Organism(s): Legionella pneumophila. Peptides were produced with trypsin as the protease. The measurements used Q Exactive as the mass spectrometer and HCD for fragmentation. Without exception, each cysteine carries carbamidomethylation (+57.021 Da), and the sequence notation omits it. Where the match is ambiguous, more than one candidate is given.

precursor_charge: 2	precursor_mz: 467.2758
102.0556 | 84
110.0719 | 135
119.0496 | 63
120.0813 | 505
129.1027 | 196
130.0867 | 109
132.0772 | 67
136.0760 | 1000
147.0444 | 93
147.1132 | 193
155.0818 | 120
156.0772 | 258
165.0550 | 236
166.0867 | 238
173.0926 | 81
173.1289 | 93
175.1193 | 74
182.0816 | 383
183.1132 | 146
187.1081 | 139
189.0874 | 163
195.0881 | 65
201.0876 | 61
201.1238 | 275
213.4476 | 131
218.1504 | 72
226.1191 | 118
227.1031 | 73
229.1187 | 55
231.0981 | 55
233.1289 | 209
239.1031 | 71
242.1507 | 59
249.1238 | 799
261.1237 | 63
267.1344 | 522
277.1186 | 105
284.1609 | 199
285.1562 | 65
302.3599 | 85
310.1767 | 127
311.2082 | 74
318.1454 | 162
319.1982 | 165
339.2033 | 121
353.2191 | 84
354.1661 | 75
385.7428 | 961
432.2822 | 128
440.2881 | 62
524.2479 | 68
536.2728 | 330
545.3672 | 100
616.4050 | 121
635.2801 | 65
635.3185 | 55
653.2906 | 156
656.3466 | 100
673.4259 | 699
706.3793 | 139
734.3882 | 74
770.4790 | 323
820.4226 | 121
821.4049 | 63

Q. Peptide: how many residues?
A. Number of residues: 9.

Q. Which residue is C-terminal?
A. Residue: lysine (K).

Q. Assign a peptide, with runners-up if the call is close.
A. YPGAIITAK
Confidence: 99%
Next best: none

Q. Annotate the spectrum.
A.
- y_1-H2O, 129.1027
- y_1-NH3, 130.0867
- immonium Y, 136.0760
- y_1, 147.1132
- y_2-NH3, 201.1238
- y_2, 218.1504
- int. PGA, 226.1191
- a_2, 233.1289
- int. GAI, 242.1507
- b_2, 261.1237
- b_3, 318.1454
- y_3, 319.1982
- int. PGAI, 339.2033
- y_8²⁺, 385.7428
- y_4, 432.2822
- y_5, 545.3672
- y_6, 616.4050
- y_7, 673.4259
- y_8, 770.4790